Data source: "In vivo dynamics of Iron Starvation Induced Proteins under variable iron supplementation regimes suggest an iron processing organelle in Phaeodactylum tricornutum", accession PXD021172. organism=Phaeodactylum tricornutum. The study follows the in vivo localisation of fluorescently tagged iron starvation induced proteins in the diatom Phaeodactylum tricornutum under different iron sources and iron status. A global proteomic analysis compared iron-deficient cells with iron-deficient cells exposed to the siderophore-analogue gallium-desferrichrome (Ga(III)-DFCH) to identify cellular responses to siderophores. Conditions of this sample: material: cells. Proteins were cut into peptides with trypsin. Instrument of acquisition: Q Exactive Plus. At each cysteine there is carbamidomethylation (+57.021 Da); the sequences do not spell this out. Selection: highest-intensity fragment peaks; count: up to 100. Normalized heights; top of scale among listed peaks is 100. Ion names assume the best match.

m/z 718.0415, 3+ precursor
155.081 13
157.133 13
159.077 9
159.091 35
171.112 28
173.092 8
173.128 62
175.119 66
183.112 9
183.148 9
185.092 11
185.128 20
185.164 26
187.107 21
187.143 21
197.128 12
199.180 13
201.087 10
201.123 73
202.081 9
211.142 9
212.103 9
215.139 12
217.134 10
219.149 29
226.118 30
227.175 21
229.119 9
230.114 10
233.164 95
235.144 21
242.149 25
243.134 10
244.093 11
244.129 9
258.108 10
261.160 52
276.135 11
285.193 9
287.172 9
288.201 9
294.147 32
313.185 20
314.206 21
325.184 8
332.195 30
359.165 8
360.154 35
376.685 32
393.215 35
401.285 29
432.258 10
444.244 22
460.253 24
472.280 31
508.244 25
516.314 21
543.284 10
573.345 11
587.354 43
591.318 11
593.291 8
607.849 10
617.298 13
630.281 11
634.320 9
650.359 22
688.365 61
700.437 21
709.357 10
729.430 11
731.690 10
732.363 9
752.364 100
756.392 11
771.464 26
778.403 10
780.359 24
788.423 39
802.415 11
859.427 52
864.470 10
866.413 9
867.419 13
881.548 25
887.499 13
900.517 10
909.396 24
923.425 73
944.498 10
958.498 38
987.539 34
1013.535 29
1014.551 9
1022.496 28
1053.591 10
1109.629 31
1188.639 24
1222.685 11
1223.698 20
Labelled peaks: y2 = 294.147; y3 = 393.215; y4 = 508.244; y6 = 752.364; y6²⁺ = 376.685; y7 = 866.413; y8 = 923.425; y9 = 1022.496; b2 = 261.160; b3 = 332.195; b5 = 460.253; b6 = 573.345; b9 = 788.423; b10 = 887.499; y2-H2O = 276.135; y4-CH4SO = 444.244; y6-CH4SO = 688.365; y8-CH4SO = 859.427; y9-CH4SO = 958.498; b12-H2O = 1013.535; a2 = 233.164; a5 = 432.258; int. VGS-H2O = 226.118; int. LAG = 242.149; int. VGS = 244.129; int. LAGA = 313.185; int. PFD = 360.154
Candidate sequences:
  FLAGAITGGVGSVVGNPFDVM[Oxidation]K (confidence 99%)
Molecular formula: C97H154N24O29S
Precursor mass error: -0.4 ppm
Explained intensity: 42%
Bond coverage: 13 of 21
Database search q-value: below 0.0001
Species: Phaeodactylum tricornutum
Residues whose order the peaks leave open: F1-L2, G4-A5, T7-G9, G11-V13, P17-F18, M21-K22